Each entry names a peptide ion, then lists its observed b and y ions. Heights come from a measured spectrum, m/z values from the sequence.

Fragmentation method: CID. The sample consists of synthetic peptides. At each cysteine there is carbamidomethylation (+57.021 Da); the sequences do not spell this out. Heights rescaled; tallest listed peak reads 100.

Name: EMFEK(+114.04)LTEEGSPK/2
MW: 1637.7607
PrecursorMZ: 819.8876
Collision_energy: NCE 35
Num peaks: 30
244.166 15 y(2)
261.090 3 b(2)
331.198 11 y(3)
388.219 19 y(4)
408.159 3 b(3)
446.715 2 b(6)²⁺
497.239 1 b(7)²⁺
517.262 34 y(5)
537.201 8 b(4)
551.791 13 y(9)²⁺
616.312 12 y(10)²⁺
626.282 1 b(9)²⁺
646.304 34 y(6)
654.792 2 b(10)²⁺
689.846 100 y(11)²⁺
698.308 2 b(11)²⁺
747.352 95 y(7)
755.366 18 y(12)²⁺
779.339 22 b(5)
860.436 86 y(8)
892.423 18 b(6)
993.471 8 b(7)
1102.574 33 y(9)
1122.514 12 b(8)
1231.616 21 y(10)
1251.556 12 b(9)
1308.578 6 b(10)
1378.685 12 y(11)
1395.610 25 b(11)
1492.662 2 b(12)

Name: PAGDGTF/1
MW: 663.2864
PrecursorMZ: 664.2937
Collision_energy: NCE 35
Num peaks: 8
226.119 8 b(3)
267.134 3 y(2)
324.155 1 y(3)
341.146 100 b(4)
398.167 11 b(5)
496.204 22 y(5)
499.215 46 b(6)
567.241 13 y(6)

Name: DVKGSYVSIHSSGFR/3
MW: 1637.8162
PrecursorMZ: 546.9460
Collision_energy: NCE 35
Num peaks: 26
215.103 2 b(2)
345.670 30 y(6)²⁺
379.209 7 y(3)
400.219 5 b(4)
402.212 5 y(7)²⁺
418.711 2 b(8)²⁺
445.728 9 y(8)²⁺
466.241 19 y(4)
475.253 2 b(9)²⁺
487.251 5 b(5)
495.262 12 y(9)²⁺
553.273 37 y(5)
576.793 7 y(10)²⁺
587.299 9 b(11)²⁺
620.309 12 y(11)²⁺
630.815 5 b(12)²⁺
648.820 100 y(12)²⁺
690.332 35 y(6)
712.868 33 y(13)²⁺
732.859 2 b(14)²⁺
749.383 5 b(7)
762.402 2 y(14)²⁺
803.416 5 y(7)
836.415 5 b(8)
890.448 9 y(8)
949.499 9 b(9)

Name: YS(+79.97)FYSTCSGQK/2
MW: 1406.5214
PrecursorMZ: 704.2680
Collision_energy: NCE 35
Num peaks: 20
275.171 2 y(2)
331.069 13 b(2)
332.193 10 y(3)
340.655 4 y(6)²⁺
419.225 16 y(4)
465.703 3 y(8)²⁺
478.137 10 b(3)
539.237 10 y(9)²⁺
579.255 27 y(5)
622.736 3 y(10)²⁺
641.201 29 b(4)
680.303 47 y(6)
728.233 3 b(5)
767.335 100 y(7)
829.280 2 b(6)
930.399 48 y(8)
989.311 2 b(7)
1077.467 22 y(9)
1244.465 3 y(10)
1261.423 2 b(10)